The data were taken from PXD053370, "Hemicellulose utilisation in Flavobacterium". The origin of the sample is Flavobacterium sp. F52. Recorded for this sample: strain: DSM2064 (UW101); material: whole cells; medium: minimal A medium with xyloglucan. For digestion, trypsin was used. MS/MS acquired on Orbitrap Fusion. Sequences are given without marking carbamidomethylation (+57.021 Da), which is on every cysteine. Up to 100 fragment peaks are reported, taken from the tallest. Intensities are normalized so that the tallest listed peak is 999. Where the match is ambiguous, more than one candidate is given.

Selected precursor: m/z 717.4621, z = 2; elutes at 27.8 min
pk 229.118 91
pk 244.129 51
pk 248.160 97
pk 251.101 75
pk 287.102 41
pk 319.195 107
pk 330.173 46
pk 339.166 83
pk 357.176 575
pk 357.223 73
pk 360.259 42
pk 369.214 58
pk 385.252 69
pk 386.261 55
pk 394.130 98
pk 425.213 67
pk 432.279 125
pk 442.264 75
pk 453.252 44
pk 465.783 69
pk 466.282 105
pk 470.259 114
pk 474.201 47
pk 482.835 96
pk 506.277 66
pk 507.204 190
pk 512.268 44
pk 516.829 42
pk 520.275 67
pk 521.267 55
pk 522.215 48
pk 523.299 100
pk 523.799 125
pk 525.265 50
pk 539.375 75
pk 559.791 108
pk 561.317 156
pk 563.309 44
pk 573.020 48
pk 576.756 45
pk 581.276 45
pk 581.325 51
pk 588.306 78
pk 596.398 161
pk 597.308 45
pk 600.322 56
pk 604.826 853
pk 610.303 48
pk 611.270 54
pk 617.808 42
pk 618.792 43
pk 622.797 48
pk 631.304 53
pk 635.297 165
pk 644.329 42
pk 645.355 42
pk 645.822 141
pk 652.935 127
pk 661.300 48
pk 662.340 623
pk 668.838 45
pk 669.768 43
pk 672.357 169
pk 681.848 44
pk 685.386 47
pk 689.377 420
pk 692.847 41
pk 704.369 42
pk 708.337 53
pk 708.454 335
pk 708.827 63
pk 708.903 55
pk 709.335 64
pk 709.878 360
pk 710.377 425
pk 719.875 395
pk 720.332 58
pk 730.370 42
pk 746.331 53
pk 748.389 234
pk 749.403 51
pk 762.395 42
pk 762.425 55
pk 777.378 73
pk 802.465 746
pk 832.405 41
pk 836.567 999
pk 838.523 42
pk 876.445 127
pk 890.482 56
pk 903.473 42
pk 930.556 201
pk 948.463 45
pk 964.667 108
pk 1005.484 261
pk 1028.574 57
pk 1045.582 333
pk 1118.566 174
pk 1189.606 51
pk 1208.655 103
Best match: ELNIKPIIKPIR
Reliability: very high
Modifications: none; Formula: C67H120N18O16; Theoretical neutral mass: 1432.9130 Da; Mass error: -2.3 ppm; Bonds covered: 6 of 11; Protein: Peptidase T (pepT, A0ABY0LKM9); Location: 347-358; Order not fixed by the main ion series: P6-K9, P10-R12
Interpreted peaks: 836.567 -> y7 | 357.176 -> b3 | 708.454 -> p-H2O(2+) | 596.398 -> y10(2+) | 652.935 -> y11(2+) | 470.259 -> b4 | 964.667 -> y8 | 482.835 -> y8(2+) | 339.166 -> b3-H2O | 442.264 -> a4 | 539.375 -> y9(2+) | 385.252 -> y3 | 581.325 -> b5-NH3 | 516.829 -> b9-NH3(2+)